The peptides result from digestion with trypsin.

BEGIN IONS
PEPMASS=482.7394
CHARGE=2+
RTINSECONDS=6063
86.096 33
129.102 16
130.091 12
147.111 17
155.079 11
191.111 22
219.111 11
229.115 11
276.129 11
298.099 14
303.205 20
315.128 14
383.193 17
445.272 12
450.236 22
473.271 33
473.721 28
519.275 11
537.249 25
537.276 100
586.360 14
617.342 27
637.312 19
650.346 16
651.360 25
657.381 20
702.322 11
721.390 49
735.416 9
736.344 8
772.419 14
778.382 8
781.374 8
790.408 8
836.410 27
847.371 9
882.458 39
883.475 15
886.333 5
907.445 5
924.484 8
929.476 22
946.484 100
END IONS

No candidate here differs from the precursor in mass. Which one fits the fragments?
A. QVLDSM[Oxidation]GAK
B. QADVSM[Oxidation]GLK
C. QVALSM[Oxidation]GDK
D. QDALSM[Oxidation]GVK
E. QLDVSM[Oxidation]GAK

(D)

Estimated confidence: secure
Annotated peaks: 147.111 y1; 303.205 y3; 450.236 y4; 537.276 y5; 650.346 y6; 721.390 y7; 836.410 y8; 315.128 b3; 129.102 y1-18; 473.271 y5-64; 772.419 y8-64; 298.099 b3-17; 86.096 immonium L/I